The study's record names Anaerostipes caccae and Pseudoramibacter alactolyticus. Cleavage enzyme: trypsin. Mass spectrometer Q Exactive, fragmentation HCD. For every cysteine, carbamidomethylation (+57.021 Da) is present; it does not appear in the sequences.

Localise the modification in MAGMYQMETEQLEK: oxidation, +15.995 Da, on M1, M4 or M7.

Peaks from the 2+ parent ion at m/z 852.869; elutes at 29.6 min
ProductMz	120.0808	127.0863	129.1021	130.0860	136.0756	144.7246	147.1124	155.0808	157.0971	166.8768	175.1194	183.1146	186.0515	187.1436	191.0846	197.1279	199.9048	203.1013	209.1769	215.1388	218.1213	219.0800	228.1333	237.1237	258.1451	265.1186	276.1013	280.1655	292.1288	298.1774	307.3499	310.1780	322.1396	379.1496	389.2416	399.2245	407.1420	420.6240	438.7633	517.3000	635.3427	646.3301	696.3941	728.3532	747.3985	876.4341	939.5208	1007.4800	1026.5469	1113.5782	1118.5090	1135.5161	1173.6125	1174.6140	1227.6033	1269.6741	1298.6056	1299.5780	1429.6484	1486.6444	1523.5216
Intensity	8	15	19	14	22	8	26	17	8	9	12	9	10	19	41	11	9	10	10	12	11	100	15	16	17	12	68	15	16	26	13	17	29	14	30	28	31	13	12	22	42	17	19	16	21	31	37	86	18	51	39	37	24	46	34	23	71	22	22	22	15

The modification must be on M1, not on M4, to fit b(2) at 219.0800, b(3) at 276.1013 and y(12) at 1486.6444. Evidence: b(2) at 219.0800, y(8) at 1007.4800 and y(10) at 1298.6056. Fits M1. Does not fit M7. The modification is assigned to M1: M(ox)AGMYQMETEQLEK.

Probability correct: 0.99
Peak annotations:
b(2) 219.0800
y(8) 1007.4800
y(10) 1298.6056
b(3) 276.1013
a(2) 191.0846
y(9)-17 1118.5090
y(9) 1135.5161
y(7) 876.4341
b(4) 407.1420
y(3) 389.2416
y(1) 147.1124
Y immonium 136.0756
y(12) 1486.6444
y(4) 517.3000
y(11) 1429.6484
y(6) 747.3985
y(1)-18 129.1021
b(2)-64 155.0808
y(2)-18 258.1451
y(5) 646.3301
int(YQ) 292.1288
y(1)-17 130.0860
a(4) 379.1496
Apparently also in the isolation window: ITTYNSSGSVTATLYK, 2+, precursor 853.44. Ions: b(2) 215.1388, y(2) 310.1780, y(6) 696.3941, y(9) 939.5208, y(10) 1026.5469, y(11) 1113.5782